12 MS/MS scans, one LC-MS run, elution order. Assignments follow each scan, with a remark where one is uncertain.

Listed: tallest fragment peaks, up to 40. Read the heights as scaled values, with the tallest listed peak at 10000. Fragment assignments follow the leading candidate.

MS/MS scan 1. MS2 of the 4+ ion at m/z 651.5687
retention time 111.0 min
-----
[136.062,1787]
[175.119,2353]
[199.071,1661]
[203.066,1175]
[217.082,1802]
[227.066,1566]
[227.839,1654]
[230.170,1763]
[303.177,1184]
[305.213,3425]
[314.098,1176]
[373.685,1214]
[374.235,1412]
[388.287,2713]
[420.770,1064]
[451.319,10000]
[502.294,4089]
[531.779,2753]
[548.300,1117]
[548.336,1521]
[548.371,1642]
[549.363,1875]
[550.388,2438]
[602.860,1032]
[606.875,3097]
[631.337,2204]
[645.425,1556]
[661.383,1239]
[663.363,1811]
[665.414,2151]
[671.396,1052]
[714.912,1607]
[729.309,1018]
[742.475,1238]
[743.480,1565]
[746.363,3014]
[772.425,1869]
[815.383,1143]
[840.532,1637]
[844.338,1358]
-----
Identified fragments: internal SE-H2O 199.071, internal DS 203.066, internal SE 217.082, cleaved tag 305.213, y1 451.319, b2-H3PO4 502.294, internal DK(+304.21) 548.336, y4²⁺ 549.363, y2 550.388, y5²⁺ 606.875, b3-H3PO4 631.337, internal DK(+304.21)D 663.363, y3 665.414, y6²⁺ 671.396, y7²⁺ 714.912, b3 729.309, b4-H3PO4 746.363, y8²⁺ 772.425, b4 844.338
What it could be:
* (+304.21)-S(+79.97)QEDSEDSEDK(+304.21)DVK(+304.21) (very strong, 99%)

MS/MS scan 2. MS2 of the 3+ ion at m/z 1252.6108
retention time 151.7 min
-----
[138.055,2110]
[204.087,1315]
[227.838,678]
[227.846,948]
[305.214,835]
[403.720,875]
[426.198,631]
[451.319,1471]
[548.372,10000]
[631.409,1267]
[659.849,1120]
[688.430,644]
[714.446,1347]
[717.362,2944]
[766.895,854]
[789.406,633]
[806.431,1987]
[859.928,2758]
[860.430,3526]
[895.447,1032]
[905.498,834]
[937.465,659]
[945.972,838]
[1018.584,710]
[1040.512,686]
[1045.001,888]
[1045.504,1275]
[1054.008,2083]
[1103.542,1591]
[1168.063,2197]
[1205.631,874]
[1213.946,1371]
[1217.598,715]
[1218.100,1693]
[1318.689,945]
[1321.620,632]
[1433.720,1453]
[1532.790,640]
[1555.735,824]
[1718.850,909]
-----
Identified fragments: cleaved tag 305.214, b4²⁺ 403.720, y1 451.319, y2 548.372, y3-H3PO4 631.409, b9²⁺ 659.849, b10²⁺ 717.362, b11²⁺ 766.895, b4-NH3 789.406, b4 806.431, b13²⁺ 859.928, b13²⁺ M+1 860.430, b14²⁺ 895.447, b5 905.498, b15-NH3²⁺ 937.465, b15²⁺ 945.972, b6 1018.584, b17-H2O²⁺ 1045.001, b17-NH3²⁺ 1045.504, b17²⁺ 1054.008, b18²⁺ 1103.542, b19²⁺ 1168.063, b20²⁺ 1217.598, b20²⁺ M+1 1218.100, b9 1318.689, y9 1321.620, b10 1433.720, b11 1532.790, b13 1718.850
What it could be:
* (+304.21)-ERTDVIQGDDVADATSEVEVSSTSETT(+79.97)PK(+304.21) picked at isotope +1 (strong, 90%)

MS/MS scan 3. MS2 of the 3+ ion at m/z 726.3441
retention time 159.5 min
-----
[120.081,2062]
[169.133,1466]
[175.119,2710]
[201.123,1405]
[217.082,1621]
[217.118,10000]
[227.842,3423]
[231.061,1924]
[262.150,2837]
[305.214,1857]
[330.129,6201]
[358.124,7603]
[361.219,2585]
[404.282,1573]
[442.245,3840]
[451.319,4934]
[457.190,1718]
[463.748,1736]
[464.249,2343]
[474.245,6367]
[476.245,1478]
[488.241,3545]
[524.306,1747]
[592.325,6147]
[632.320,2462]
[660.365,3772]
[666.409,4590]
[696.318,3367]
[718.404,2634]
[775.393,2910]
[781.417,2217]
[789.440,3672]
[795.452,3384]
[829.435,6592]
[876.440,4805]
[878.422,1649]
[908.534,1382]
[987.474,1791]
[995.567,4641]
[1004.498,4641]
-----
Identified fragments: y1 175.119, cleaved tag 305.214, y3 361.219, y4 476.245, b3-CH4SO 632.320, y6 660.365, b3 696.318, y7 775.393, y8 876.440, b5-H3PO4 878.422, y9-NH3 987.474, y9 1004.498
What it could be:
* (+304.21)-M(+15.99)EDIS(+79.97)PVQTDALDSVR picked at isotope +1 (very strong, 99%)

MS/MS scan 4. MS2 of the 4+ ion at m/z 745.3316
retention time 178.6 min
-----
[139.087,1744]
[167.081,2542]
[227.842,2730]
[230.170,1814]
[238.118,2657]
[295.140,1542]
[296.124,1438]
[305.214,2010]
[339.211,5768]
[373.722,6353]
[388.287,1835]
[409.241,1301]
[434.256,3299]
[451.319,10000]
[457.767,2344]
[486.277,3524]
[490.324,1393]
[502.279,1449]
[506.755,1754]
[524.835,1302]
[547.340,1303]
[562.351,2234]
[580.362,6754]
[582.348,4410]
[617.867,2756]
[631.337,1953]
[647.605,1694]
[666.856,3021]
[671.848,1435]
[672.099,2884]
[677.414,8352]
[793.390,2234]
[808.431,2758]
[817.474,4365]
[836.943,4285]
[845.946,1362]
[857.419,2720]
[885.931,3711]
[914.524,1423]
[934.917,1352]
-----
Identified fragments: cleaved tag 305.214, y3²⁺ 339.211, y4-H3PO4²⁺ 373.722, y5-H3PO4²⁺ 409.241, b1 434.256, y1 451.319, y6-H3PO4²⁺ 457.767, y7-H3PO4²⁺ 486.277, b3²⁺ 490.324, y6²⁺ 506.755, b4-H3PO4²⁺ 524.835, b2 547.340, y2-H2O 562.351, y2 580.362, b5-H3PO4²⁺ 582.348, b6-H3PO4²⁺ 617.867, b5²⁺ 631.337, b6²⁺ 666.856, y3 677.414, y5-H3PO4 817.474, y6-H3PO4 914.524, b11-H3PO4²⁺ 934.917
What it could be:
* (+304.21)-ELK(+304.21)S(+79.97)DAS(+79.97)S(+79.97)DQGPAS(+79.97)PEK(+304.21) (very strong, 99%)

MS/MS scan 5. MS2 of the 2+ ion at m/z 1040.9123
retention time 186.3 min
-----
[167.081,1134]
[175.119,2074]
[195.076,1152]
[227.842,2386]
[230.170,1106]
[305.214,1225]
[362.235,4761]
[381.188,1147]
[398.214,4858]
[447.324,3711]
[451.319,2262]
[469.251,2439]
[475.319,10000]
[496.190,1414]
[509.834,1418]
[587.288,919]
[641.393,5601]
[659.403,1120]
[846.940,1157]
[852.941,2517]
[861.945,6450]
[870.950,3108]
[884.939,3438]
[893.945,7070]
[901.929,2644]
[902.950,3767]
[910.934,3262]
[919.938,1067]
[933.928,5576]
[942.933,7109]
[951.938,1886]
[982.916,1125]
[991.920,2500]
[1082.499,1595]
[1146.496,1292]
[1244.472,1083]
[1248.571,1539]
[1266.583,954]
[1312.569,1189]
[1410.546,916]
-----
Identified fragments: y1 175.119, cleaved tag 305.214, b1 362.235, y4-H3PO4 398.214, a2 447.324, y5-H3PO4 469.251, b2 475.319, y4 496.190, b4-H3PO4 641.393, parent-H3PO4²⁺ 991.920, y11-H3PO4 1244.472
What it could be:
* (+304.21)-GLPS(+79.97)PYNM(+15.99)SS(+79.97)APGS(+79.97)R (weak, 45%)
* (+304.21)-GLPS(+79.97)PYNM(+15.99)S(+79.97)SAPGS(+79.97)R (very weak, 25%)
* (+304.21)-GLPS(+79.97)PY(+79.97)NM(+15.99)SSAPGS(+79.97)R (very weak, 10%)
* something else (very weak, 20%)
Too few site-determining ions to place the modification firmly.

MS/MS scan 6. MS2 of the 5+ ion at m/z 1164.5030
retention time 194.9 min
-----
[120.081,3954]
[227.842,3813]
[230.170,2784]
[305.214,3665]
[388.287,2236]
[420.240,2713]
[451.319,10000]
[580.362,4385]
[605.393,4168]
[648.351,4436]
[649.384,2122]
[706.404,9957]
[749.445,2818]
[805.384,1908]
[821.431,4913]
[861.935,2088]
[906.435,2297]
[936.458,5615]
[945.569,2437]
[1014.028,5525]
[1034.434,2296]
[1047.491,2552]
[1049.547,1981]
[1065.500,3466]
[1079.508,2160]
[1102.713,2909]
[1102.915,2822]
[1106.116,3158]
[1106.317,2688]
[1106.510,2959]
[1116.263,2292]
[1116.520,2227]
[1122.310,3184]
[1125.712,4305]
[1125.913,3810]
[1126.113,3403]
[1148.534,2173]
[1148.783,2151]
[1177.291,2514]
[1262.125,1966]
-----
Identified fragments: imm(F) 120.081, cleaved tag 305.214, b1 420.240, y1 451.319, y2 580.362, b3 648.351, y3-H3PO4 649.384, y4-H3PO4 706.404, y5-H3PO4 821.431, b10-H3PO4²⁺ 861.935, b5 906.435, y6-H3PO4 936.458, y6 1034.434, y7-H3PO4 1065.500, b14-H2O²⁺ 1148.534
What it could be:
* (+304.21)-DLDEEGS(+79.97)EK(+304.21)ELHENVLDK(+304.21)ELEENDS(+79.97)ENS(+79.97)EFEDDGS(+79.97)EK(+304.21) (strong, 85%)
* something else (very weak, 15%)

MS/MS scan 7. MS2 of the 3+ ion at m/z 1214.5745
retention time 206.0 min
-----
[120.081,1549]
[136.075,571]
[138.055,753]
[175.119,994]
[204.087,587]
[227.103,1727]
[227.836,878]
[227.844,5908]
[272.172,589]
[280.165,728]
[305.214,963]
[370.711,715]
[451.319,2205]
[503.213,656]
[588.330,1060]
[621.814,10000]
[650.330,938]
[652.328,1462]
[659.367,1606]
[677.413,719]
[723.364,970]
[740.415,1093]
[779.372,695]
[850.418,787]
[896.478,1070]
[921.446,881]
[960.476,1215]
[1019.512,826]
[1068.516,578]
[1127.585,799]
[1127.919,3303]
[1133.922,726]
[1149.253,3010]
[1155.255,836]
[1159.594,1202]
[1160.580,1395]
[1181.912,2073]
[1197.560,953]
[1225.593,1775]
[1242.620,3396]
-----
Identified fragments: imm(F) 120.081, y1 175.119, y2 272.172, cleaved tag 305.214, y6²⁺ 370.711, internal PEFE 503.213, b3-CH4SO 588.330, y10²⁺ 621.814, b3 652.328, b4-CH4SO 659.367, b4 723.364, y6 740.415, b7-H3PO4 960.476, y17²⁺ 1019.512, y10-NH3 1225.593, y10 1242.620
What it could be:
* (+304.21)-M(+15.99)AEAPAS(+79.97)PAPLS(+79.97)PLEVELDPEFEPQSRPR picked at isotope +1 (strong, 90%)

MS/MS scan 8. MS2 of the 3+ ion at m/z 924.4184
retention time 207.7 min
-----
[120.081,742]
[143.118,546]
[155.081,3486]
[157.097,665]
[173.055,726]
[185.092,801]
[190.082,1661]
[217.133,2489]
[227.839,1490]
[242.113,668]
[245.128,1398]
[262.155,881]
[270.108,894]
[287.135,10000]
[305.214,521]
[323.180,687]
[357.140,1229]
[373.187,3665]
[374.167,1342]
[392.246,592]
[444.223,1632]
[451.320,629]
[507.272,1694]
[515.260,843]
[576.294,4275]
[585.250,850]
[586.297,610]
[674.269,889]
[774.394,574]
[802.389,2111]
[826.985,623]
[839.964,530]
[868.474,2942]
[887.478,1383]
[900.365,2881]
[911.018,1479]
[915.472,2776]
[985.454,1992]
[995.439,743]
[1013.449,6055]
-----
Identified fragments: imm(F) 120.081, internal GP 155.081, internal PS-CO 157.097, y2-NH3 173.055, internal PS 185.092, y2 190.082, internal PF-CO 217.133, internal GPS 242.113, internal PF 245.128, y3-NH3 270.108, y3 287.135, cleaved tag 305.214, y4-NH3 357.140, internal PFQ 373.187, y4 374.167, b1 392.246, internal PFQA 444.223, b2 507.272, internal PFQAA 515.260, b3-H3PO4 576.294, internal PSDGLD 585.250, internal PFQAAA 586.297, b3 674.269, b5-H3PO4 802.389, b5 900.365, b6-H3PO4 915.472, a6 985.454, b6-H2O 995.439, b6 1013.449
What it could be:
* (+304.21)-SDS(+79.97)PEIPFQAAAGPSDGLDASSPGN (strong, 90%)

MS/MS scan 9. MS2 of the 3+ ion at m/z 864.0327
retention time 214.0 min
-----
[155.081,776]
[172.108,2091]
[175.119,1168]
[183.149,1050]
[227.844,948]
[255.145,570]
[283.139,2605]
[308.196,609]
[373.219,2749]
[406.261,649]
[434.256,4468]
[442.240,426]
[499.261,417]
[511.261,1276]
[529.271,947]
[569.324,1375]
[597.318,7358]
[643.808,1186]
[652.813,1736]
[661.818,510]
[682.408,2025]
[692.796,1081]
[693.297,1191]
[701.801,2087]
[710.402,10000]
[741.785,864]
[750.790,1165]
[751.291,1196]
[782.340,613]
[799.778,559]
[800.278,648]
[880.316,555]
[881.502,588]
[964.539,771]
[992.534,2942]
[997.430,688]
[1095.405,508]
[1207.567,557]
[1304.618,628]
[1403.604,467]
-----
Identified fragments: internal PG 155.081, y1 175.119, internal PGQ 283.139, internal PPL 308.196, y3 373.219, a1 406.261, b1 434.256, y4-H3PO4 442.240, y5-H3PO4 529.271, a2 569.324, b2 597.318, a3 682.408, b3 710.402, y13-H3PO4²⁺ 750.790, y13-H3PO4²⁺ M+1 751.291, y13²⁺ 799.778, y13²⁺ M+1 800.278, a6 964.539, b6 992.534
What it could be:
* (+304.21)-EYIPGQPPLS(+79.97)QSS(+79.97)DSS(+79.97)PTR (very weak, 30%)
* (+304.21)-EYIPGQPPLSQS(+79.97)S(+79.97)DSS(+79.97)PTR (very weak, 25%)
* (+304.21)-EYIPGQPPLS(+79.97)QS(+79.97)SDSS(+79.97)PTR (very weak, 25%)
* something else (very weak, 20%)
Too few site-determining ions to place the modification firmly.

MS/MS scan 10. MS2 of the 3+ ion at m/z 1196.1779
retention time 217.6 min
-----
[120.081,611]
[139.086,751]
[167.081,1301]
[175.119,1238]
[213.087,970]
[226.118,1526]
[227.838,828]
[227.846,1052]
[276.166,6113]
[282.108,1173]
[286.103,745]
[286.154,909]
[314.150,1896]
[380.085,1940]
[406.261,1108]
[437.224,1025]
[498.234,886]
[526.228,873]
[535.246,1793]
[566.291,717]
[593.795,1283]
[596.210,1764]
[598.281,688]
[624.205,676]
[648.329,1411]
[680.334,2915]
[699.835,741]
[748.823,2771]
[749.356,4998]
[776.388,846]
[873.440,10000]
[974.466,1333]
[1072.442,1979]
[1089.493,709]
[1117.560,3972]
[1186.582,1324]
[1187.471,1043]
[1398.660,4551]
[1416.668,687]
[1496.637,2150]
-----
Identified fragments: imm(F) 120.081, y1 175.119, internal PD 213.087, internal PQ 226.118, y2 276.166, internal PDS(+79.97) 380.085, b1 406.261, y9²⁺ 437.224, y5 535.246, b2 566.291, y12-H3PO4²⁺ 593.795, internal PDS(+79.97)PF 624.205, y6 648.329, b3 680.334, y14-H3PO4²⁺ 699.835, y14²⁺ 748.823, b4-H3PO4 749.356, y8 776.388, y9 873.440, b6-H3PO4 974.466, b6 1072.442, y11 1117.560, y12-H3PO4 1186.582, y14-H3PO4 1398.660, y14 1496.637
What it could be:
* (+304.21)-TC(+57.02)NS(+79.97)PQNSTDSVSDIVPDS(+79.97)PFPGALGSDTR picked at isotope +1 (strong, 90%)

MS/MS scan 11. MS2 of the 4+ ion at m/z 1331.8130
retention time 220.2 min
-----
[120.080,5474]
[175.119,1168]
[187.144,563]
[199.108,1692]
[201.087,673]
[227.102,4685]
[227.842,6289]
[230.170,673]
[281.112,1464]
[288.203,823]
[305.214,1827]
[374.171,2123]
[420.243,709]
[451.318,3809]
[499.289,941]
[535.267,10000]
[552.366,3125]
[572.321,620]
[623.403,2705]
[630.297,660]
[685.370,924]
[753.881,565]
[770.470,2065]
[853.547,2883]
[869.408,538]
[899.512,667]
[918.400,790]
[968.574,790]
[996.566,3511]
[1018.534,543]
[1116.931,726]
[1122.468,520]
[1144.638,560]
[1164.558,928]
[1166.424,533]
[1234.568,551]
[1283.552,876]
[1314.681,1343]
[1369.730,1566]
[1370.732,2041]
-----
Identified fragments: nothing assigned
What it could be: unidentified

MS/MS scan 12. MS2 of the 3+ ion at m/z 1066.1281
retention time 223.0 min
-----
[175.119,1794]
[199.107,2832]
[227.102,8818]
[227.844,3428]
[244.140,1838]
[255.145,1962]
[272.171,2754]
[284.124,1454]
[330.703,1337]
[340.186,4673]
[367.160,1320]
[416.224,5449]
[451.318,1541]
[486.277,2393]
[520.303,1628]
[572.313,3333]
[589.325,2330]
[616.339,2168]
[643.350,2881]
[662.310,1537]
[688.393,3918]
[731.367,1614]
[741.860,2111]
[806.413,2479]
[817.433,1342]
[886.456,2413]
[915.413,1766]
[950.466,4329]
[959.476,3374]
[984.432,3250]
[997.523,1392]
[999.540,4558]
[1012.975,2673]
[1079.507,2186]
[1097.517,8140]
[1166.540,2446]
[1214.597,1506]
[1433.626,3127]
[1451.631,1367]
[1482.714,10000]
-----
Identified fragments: y1 175.119, internal PE-CO 199.107, internal PE 227.102, y2-NH3 255.145, y2 272.171, internal LPE 340.186, y4 416.224, b2 520.303, y6 572.313, b3-H3PO4 589.325, y7 643.350, b4-H3PO4 688.393, y8 806.413, b5-H3PO4 817.433, b5 915.413, y10 950.466, b6-H3PO4 984.432, y11 1079.507, b7-H3PO4 1097.517, y12 1166.540, y15-H3PO4 1451.631
What it could be:
* (+304.21)-TNS(+79.97)VES(+79.97)LPELLTS(+79.97)DSEGSYAGVGSPR (moderate, 65%)
* (+304.21)-TNS(+79.97)VES(+79.97)LPELLT(+79.97)SDSEGSYAGVGSPR (very weak, 25%)
Too few site-determining ions to place the modification firmly.

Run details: The origin of the sample is Homo sapiens. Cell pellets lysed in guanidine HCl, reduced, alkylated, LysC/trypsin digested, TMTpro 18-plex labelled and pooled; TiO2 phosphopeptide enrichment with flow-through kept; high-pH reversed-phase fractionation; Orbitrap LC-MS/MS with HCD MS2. The sample: method: TMTpro 18-plex, Orbitrap HCD MS2. Peptides were produced with trypsin as the protease. Spectra were acquired by HCD fragmentation.